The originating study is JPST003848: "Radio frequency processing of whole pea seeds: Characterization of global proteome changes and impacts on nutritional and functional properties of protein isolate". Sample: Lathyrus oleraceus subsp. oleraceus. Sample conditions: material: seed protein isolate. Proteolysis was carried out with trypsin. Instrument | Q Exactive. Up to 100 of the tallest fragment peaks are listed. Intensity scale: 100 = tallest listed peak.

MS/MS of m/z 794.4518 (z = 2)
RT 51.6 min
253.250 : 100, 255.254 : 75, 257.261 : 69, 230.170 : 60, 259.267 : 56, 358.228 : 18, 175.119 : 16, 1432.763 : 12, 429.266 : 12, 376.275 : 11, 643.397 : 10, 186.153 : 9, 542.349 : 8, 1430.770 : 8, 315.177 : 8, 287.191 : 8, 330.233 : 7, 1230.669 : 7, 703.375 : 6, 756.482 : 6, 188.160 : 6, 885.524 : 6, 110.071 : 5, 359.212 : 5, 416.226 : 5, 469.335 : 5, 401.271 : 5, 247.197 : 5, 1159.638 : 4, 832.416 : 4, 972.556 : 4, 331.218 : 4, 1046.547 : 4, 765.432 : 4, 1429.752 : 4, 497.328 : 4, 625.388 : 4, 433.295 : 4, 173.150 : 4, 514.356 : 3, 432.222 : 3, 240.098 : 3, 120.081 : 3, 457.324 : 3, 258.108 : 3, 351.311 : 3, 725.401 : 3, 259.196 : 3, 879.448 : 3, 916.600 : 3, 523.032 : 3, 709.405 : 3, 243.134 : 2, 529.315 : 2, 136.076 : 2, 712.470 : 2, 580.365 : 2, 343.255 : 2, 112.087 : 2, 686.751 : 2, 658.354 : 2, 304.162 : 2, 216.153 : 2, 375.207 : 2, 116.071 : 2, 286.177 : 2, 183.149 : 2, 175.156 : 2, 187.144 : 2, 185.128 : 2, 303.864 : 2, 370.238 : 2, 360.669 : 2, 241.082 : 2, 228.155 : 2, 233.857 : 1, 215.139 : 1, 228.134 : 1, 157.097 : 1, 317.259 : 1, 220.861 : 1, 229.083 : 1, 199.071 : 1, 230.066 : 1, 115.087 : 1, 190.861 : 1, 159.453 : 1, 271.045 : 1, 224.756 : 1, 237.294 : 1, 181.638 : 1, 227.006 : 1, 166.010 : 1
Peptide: [TMT6plex]-QALTLESAIQER [99%]
Modified residues: a TMT 6/10/11-plex tag on the N-terminus
Formula: C65[13C]4H119N18[15N]O23
Precursor mass error: +3.8 ppm
Matched intensity: 28%
Backbone bonds with an ion: 10 of 11
Protein match: Mitochondrial fission 1 protein (KIW84_020528, A0A9D5B7G4)
Taxon: Pisum sativum
Observed mass: 1586.889 Da
Residues whose order the peaks leave open: A8-I9
Ions assigned: 230.170 -> intact tag, 358.228 -> b1, 175.119 -> y1, 429.266 -> b2, 643.397 -> b4, 542.349 -> b3, 330.233 -> a1, 1230.669 -> y11, 703.375 -> y6, 756.482 -> b5, 885.524 -> b6, 401.271 -> a2, 1159.638 -> y10, 832.416 -> y7, 972.556 -> b7, 1046.547 -> y9, 625.388 -> b4-H2O, 514.356 -> a3, 432.222 -> y3, 112.087 -> R-NH3 immonium, 304.162 -> y2